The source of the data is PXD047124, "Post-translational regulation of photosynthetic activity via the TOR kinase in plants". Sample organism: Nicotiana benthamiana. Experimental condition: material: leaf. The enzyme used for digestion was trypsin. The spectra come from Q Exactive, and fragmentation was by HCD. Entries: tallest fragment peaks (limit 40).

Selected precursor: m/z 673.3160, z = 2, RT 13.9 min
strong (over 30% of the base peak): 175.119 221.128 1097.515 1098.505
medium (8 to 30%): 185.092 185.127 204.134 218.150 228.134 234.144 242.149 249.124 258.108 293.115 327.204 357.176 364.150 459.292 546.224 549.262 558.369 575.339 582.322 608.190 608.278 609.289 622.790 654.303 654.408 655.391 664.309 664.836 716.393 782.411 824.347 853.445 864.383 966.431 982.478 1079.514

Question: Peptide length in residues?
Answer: A total of 11 residues.

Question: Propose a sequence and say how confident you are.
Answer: TFDEAKEQYSK
Reliability: 0.99
Lower-ranked matches: none

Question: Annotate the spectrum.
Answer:
  221.128 a2
  1097.515 y9
  249.124 b2
  782.411 y6
  549.262 y9++
  853.445 y7
  234.144 y2
  364.150 b3
  1079.514 y9-H2O
  654.303 y5
  982.478 y8
  664.309 prec-H2O++
  622.790 y10++
  258.108 internal EQ
  546.224 b5-H2O

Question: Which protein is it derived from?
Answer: Plasma membrane-associated cation-binding protein 1-like (LOC104216101, A0A1U7VHI5, Nicotiana sylvestris), residues 32 to 42 (other genes whose proteins hold it: 3).